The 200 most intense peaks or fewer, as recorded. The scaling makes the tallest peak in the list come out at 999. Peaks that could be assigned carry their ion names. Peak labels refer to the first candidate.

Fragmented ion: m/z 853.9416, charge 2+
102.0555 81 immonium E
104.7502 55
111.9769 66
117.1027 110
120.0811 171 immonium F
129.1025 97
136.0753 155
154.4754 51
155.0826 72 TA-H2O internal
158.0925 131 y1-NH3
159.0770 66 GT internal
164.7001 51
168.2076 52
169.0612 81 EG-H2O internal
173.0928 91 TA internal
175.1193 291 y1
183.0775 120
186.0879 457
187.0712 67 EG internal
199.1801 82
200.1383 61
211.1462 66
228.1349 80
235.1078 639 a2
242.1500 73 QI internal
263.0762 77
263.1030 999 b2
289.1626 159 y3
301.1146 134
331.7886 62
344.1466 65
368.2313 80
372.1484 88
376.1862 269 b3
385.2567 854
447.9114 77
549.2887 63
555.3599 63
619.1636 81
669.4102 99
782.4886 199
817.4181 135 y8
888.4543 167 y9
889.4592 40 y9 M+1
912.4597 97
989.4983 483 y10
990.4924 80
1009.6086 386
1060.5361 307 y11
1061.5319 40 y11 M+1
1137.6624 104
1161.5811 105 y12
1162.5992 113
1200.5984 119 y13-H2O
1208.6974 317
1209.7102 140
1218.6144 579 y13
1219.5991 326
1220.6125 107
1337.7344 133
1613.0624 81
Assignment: DFLLGTATASAQIEGGR
Confidence: almost certain
Lower-ranked matches: none found
Chemical formula: C73H119N21O26
Calculated monoisotopic mass: 1705.8635 Da
Cleavages seen: 10 of 16
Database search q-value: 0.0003

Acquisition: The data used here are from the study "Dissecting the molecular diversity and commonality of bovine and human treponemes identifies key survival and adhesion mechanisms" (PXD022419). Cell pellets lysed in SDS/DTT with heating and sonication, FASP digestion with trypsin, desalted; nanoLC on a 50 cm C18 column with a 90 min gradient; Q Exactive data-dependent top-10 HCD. Sample conditions: organism: Treponema pedis; material: cell pellet. The protease here was trypsin. Acquired on Q Exactive.